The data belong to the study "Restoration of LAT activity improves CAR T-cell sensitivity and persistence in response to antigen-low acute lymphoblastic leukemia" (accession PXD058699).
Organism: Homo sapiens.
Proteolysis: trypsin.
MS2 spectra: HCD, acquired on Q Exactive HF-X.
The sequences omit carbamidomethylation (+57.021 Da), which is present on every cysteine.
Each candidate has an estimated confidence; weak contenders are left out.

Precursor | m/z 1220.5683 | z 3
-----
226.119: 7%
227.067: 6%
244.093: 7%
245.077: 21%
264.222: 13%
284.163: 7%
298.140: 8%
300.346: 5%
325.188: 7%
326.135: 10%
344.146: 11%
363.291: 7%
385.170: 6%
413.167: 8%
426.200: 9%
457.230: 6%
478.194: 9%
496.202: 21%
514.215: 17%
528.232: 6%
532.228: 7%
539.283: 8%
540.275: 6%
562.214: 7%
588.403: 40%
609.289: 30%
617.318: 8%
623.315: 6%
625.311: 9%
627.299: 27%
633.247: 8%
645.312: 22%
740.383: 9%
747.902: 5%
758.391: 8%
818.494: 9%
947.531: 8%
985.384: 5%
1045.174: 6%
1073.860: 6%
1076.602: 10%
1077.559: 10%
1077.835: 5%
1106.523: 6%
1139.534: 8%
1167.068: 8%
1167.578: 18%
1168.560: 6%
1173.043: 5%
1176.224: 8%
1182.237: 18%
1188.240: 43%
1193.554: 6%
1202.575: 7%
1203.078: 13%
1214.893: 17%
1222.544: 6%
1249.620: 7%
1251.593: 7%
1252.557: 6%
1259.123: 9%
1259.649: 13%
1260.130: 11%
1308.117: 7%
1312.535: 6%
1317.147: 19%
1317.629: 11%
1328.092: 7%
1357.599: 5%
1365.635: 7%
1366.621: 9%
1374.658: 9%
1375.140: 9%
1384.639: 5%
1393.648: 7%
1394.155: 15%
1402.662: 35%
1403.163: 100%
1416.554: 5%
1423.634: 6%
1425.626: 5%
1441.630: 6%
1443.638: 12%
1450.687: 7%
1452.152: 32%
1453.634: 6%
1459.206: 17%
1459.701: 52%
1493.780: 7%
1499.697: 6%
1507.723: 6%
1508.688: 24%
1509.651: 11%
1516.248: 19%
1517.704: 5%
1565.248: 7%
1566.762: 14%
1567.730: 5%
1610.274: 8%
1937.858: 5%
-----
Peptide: EDVSTLIGDDLASCK[Label:2H(4)]DETDESS[Phospho]K[Label:2H(4)]EETEPQVLK[Label:2H(4)]
Conf.: 40%
Competing matches: EDVSTLIGDDLASCK[Label:2H(4)]DETDES[Phospho]SK[Label:2H(4)]EETEPQVLK[Label:2H(4)] 25%; EDVSTLIGDDLAS[Phospho]CK[Label:2H(4)]DETDESSK[Label:2H(4)]EETEPQVLK[Label:2H(4)] 15%; EDVSTLIGDDLASCK[Label:2H(4)]DET[Phospho]DESSK[Label:2H(4)]EETEPQVLK[Label:2H(4)] 5%
Same sequence; the site is what is uncertain.
Peak annotations, taking the likeliest candidate: y2 at 264.222; y3 at 363.291; y5 at 588.403; y7 at 818.494; y8 at 947.531; y22²⁺ at 1308.117; y23²⁺ at 1365.635; b2 at 245.077; b3 at 344.146; b5 at 532.228; b6 at 645.312; b7 at 758.391; y13-H3PO4 at 1493.780; y20-H3PO4²⁺ at 1167.068; y21-H3PO4²⁺ at 1202.575; y22-H3PO4²⁺ at 1259.123; y25-H3PO4²⁺ at 1402.662; y26-H3PO4²⁺ at 1459.206; y26-NH3²⁺ at 1499.697; b2-H2O at 227.067; b3-H2O at 326.135; b4-H2O at 413.167; b5-H2O at 514.215; b6-H2O at 627.299; b7-H2O at 740.383; a6 at 617.318; prec-NH3³⁺ at 1214.893; internal PQV at 325.188; y20-H3PO4²⁺ M+1 at 1167.578; y21-H3PO4²⁺ M+1 at 1203.078; y25-H3PO4²⁺ M+1 at 1403.163; y26-H3PO4²⁺ M+1 at 1459.701